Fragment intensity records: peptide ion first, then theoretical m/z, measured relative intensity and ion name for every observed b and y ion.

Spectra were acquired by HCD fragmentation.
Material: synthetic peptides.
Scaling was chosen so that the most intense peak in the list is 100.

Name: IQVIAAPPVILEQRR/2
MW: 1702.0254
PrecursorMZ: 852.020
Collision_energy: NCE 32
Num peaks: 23
175.119 26 y1
242.150 100 b2
341.218 78 b3
454.302 17 b4
459.279 18 y3
505.809 2 y8 2+
525.340 16 b5
554.335 86 y9 2+
588.321 3 y4
589.854 19 y10 2+
596.377 11 b6
625.372 14 y11 2+
681.914 20 y12 2+
701.405 3 y5
731.449 19 y13 2+
795.478 17 y14 2+
1010.611 12 y8
1107.663 93 y9
1178.700 23 y10
1249.738 36 y11
1362.822 16 y12
1461.890 10 y13
1528.921 3 b14

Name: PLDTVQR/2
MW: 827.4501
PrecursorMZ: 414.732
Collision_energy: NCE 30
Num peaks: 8
175.119 23 y1
211.144 12 b2
303.178 4 y2
326.171 9 b3
402.246 6 y3
503.294 34 y4
618.321 100 y5
731.405 64 y6

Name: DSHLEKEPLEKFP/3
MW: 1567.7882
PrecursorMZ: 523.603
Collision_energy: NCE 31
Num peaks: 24
116.071 100 y1
203.066 3 b2
263.139 16 y2
340.125 29 b3
355.677 2 b6 2+
365.710 51 y6 2+
391.234 5 y3
420.198 22 b7 2+
453.209 19 b4
468.725 7 b8 2+
494.279 2 y8 2+
520.277 8 y4
525.267 5 b9 2+
582.252 25 b5
589.788 7 b10 2+
615.342 36 y10 2+
633.361 7 y5
653.836 16 b11 2+
710.347 10 b6
727.370 30 b12 2+
730.413 19 y6
839.389 16 b7
1049.526 2 b9
1178.569 5 b10

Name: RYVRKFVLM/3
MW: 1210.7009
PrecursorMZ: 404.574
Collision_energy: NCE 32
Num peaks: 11
150.058 100 y1
263.142 12 y2
288.174 5 b4 2+
352.222 14 b5 2+
425.756 47 b6 2+
475.290 90 b7 2+
528.307 5 y8 2+
531.832 54 b8 2+
575.341 5 b4
850.505 2 b6
949.573 3 b7

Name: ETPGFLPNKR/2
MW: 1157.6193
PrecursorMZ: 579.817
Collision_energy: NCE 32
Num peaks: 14
175.119 8 y1
231.098 4 b2
303.214 1 y2
314.200 1 y5 2+
387.735 2 y6 2+
416.245 8 y7 2+
417.257 1 y3
464.772 100 y8 2+
514.310 54 y4
627.394 20 y5
774.462 13 y6
831.484 27 y7
928.536 35 y8
984.515 1 b9

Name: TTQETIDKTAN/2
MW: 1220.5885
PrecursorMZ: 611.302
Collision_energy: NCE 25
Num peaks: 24
133.061 87 y1
203.103 39 b2
204.098 24 y2
305.146 9 y3
331.161 13 b3
381.703 4 y7 2+
433.241 16 y4
460.204 32 b4
509.756 12 b9 2+
510.254 100 y9 2+
545.275 11 b10 2+
548.267 71 y5
560.778 19 y10 2+
561.251 11 b5
661.352 50 y6
674.336 8 b6
762.399 85 y7
789.362 9 b7
891.442 69 y8
917.457 8 b8
1018.505 24 b9
1019.500 48 y9
1089.542 69 b10
1120.548 1 y10

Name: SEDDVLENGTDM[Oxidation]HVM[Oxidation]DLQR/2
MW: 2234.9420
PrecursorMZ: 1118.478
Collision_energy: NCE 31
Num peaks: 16
175.119 41 y1
217.082 36 b2
303.178 32 y2
332.109 11 b3
416.262 87 y3
447.136 100 b4
531.289 36 y4
546.204 62 b5
659.288 24 b6
678.324 46 y5
777.392 26 y6
788.331 9 b7
845.880 9 y14 2+
914.451 20 y7
1061.487 10 y8
1334.583 8 y11

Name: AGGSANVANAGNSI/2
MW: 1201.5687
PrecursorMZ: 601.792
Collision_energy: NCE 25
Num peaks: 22
129.066 4 b2
132.102 33 y1
186.087 12 b3
219.134 92 y2
273.119 16 b4
333.177 12 y3
344.156 15 b5
390.198 10 y4
458.199 24 b6
461.235 27 y5
557.268 100 b7
575.278 36 y6
628.305 57 b8
646.315 67 y7
742.348 16 b9
745.384 9 y8
813.385 22 b10
859.427 4 y9
870.406 12 b11
930.464 2 y10
984.449 28 b12
1071.481 17 b13

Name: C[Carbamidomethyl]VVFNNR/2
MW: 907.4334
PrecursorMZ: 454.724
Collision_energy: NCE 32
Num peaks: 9
175.119 5 y1
260.106 23 b2
289.162 3 y2
325.174 1 y5 2+
359.175 3 b3
403.205 11 y3
550.273 44 y4
649.342 100 y5
748.410 9 y6

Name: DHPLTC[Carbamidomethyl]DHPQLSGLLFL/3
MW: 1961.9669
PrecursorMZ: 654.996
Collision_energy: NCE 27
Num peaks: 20
132.102 13 y1
253.093 28 b2
279.170 42 y2
350.146 1 b3
392.254 1 y3
463.230 1 b4
564.278 1 b5
601.256 3 b10 2+
657.798 6 b11 2+
701.314 3 b12 2+
724.308 1 b6
729.825 31 b13 2+
786.367 100 b14 2+
839.335 1 b7
842.909 67 b15 2+
916.443 7 b16 2+
976.394 4 b8
1201.505 1 b10
1458.643 1 b13
1571.727 1 b14

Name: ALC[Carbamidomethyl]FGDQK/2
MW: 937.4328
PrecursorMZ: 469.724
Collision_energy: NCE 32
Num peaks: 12
147.113 8 y1
185.128 29 b2
275.171 45 y2
297.648 1 y5 2+
345.159 14 b3
377.663 14 y6 2+
390.198 10 y3
434.205 3 y7 2+
447.220 51 y4
594.288 63 y5
754.319 100 y6
867.403 4 y7

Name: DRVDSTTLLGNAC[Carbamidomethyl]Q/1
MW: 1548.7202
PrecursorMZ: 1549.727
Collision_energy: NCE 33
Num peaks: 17
272.135 6 b2
307.107 7 y2
371.204 13 b3
378.144 1 y3
486.231 100 b4
549.209 3 y5
573.263 5 b5
662.293 10 y6
674.310 2 b6
775.358 6 b7
775.377 6 y7
888.442 5 b8
1001.526 7 b9
1058.548 2 b10
1172.591 4 b11
1403.658 6 b13
1434.701 31 y13

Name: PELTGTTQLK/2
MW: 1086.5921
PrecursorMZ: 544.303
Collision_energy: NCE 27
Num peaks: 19
147.113 7 y1
227.103 90 b2
260.197 5 y2
340.187 31 b3
374.714 1 y7 2+
388.255 2 y3
431.256 1 y8 2+
441.234 8 b4
489.303 5 y4
498.256 1 b5
590.351 5 y5
599.304 2 b6
647.372 33 y6
700.351 1 b7
748.420 66 y7
828.410 4 b8
861.504 100 y8
941.494 3 b9
990.547 40 y9

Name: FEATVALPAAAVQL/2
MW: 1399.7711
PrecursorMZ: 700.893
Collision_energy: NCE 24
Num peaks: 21
132.102 3 y1
260.160 31 y2
277.118 18 b2
348.155 8 b3
359.229 7 y3
430.266 3 y4
449.203 5 b4
501.303 2 y5
548.271 7 b5
572.340 1 y6
619.309 12 b6
669.393 100 y7
732.393 20 b7
782.477 10 y8
853.514 5 y9
900.483 2 b9
952.583 1 y10
971.520 5 b10
1042.557 15 b11
1141.625 6 b12
1269.684 1 b13